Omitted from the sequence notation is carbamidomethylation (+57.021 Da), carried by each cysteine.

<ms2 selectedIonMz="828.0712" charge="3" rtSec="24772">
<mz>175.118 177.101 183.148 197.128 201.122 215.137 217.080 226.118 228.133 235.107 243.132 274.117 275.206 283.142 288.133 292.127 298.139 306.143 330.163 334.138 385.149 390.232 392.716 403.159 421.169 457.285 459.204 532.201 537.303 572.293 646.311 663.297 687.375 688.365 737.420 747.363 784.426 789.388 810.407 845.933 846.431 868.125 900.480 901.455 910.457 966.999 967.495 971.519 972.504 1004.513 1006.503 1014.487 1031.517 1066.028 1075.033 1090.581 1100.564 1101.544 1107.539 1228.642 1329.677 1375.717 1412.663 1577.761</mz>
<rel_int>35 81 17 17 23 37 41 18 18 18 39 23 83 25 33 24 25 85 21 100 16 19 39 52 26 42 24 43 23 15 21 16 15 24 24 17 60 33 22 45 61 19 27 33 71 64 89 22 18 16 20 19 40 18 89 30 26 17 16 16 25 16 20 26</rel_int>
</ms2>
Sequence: [+42.0106]-SGFSEIEISDFKEAYSLFDKK
Conf.: 99%
Modified residues: acetylation on the N-terminus | Elemental formula: C114H168N24O38 | Calculated mass: 2481.1951 Da | Precursor mass error: -1.4 ppm | Explained intensity: 67% | Bonds covered: 15 of 20 | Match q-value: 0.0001 | Neutral mass: 2481.192 Da | Order not fixed by the main ion series: S1-F3, S9-D10, S16-L17
Fragment annotation: b3 = 334.138; y18²⁺ = 1075.033; y16²⁺+i = 967.495; a3 = 306.143; y2 = 275.206; y15²⁺ = 910.457; y16²⁺ = 966.999; y14²⁺+i = 846.431; b4-H2O = 403.159; y14²⁺ = 845.933; b5-H2O = 532.201; int SE = 217.080; y17²⁺ = 1031.517; int EI = 243.132; int EI-CO = 215.137; y15-H2O²⁺ = 901.455; y13²⁺ = 789.388; y7 = 900.480; y9 = 1100.564; b4 = 421.169; y13 = 1577.761; y6 = 737.420; y11²⁺ = 688.365; int GFS = 292.127; int SEIE = 459.204; y4 = 537.303; int GFS-H2O = 274.117; int IS = 201.122; y8 = 971.519; int SEI = 330.163; y3 = 390.232; y18-H2O²⁺ = 1066.028; int FS = 235.107; y10 = 1228.642; b6 = 663.297; y11 = 1375.717

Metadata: organism=Trichoplax sp. H2. Sample conditions: material: whole animals. The peptides result from digestion with trypsin. Mass spectrometer: Q Exactive. Fragmentation method: HCD.